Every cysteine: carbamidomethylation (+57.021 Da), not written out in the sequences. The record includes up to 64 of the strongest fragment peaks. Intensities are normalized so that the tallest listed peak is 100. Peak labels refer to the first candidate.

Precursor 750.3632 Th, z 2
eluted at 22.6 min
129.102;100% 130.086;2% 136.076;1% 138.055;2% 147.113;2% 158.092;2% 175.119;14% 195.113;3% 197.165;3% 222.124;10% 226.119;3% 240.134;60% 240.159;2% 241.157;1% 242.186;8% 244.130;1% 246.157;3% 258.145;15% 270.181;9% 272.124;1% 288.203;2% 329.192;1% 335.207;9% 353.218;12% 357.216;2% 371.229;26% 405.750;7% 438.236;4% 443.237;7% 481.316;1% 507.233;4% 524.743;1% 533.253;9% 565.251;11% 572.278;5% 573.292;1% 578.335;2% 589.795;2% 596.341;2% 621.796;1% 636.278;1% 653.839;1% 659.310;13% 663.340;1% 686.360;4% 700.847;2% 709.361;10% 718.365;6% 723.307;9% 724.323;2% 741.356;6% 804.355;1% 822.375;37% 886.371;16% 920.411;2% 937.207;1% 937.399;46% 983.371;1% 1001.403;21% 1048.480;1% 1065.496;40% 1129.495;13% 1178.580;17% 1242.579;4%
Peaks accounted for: {"175.119": "y1", "246.157": "y2", "507.233": "y4", "636.278": "y5", "723.307": "y6", "886.371": "y7", "1001.403": "y8", "1129.495": "y9", "565.251": "y9^2+", "1242.579": "y10", "621.796": "y10^2+", "258.145": "b2", "371.229": "b3", "158.092": "y1-NH3", "329.192": "y3-CH4SO", "443.237": "y4-CH4SO", "572.278": "y5-CH4SO", "659.310": "y6-CH4SO", "822.375": "y7-CH4SO", "937.399": "y8-CH4SO", "1065.496": "y9-CH4SO", "533.253": "y9-CH4SO^2+", "1178.580": "y10-CH4SO", "589.795": "y10-CH4SO^2+", "240.134": "b2-H2O", "353.218": "b3-H2O", "481.316": "b4-H2O", "596.341": "b5-H2O", "718.365": "precursor-CH4SO^2+", "741.356": "precursor-H2O^2+", "357.216": "internal IKD", "136.076": "immonium Y"}
Assignment: EKIKDYSENM[Oxidation]AR (0.99)
Modifications: oxidation on M10
Elemental formula: C62H102N18O23S
Share of listed intensity explained: 67%
Protein match: Protein translocase subunit SecD (secD, Q73PW4)
Position in protein: 44-55
Species: Treponema denticola

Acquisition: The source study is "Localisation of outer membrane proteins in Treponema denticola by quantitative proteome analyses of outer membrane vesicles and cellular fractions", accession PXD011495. Sampled organism(s): Treponema denticola ATCC 35405. Conditions of this sample: strain: ATCC 35405. Proteins were proteolysed with trypsin. The instrument was Q Exactive, and the fragmentation method was HCD.